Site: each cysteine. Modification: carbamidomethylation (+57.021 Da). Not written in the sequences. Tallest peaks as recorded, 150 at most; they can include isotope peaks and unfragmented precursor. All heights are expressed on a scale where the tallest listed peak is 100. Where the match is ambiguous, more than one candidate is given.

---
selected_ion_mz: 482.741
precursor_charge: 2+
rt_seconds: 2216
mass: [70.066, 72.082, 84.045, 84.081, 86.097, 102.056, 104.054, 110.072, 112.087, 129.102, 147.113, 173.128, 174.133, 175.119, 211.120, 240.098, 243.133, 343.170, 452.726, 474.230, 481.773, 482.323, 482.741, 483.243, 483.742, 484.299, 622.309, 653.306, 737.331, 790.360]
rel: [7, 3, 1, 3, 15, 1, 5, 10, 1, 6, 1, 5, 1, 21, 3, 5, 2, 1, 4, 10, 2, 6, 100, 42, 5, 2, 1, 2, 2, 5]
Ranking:
1) ARDFYHR (prob. 0.98)
Mods: none; Calculated mass: 963.4675 Da; Share of listed intensity explained: 74%; Species: Pseudomonas putida; Residues whose order the peaks leave open: A1-R2, F4-Y5
Assigned peaks:
110.072 imm. H
112.087 imm. R-NH3
175.119 y1
211.120 b2-NH3
343.170 b3
474.230 parent-NH3²⁺
482.741 parent²⁺
483.243 parent²⁺+i
483.742 parent²⁺+2i
622.309 y4
653.306 b5
737.331 y5
790.360 b6

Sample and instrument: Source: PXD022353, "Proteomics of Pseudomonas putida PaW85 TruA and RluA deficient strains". Species sampled: Pseudomonas putida KT2440. Sample conditions: strain: PaW85 (KT2440 isogenic); material: whole cells; genotype: wild type; medium: M9 glucose + casamino acids; time: mid-log phase. Enzyme used for proteolysis: trypsin. Mass spectrometer used: LTQ Orbitrap XL.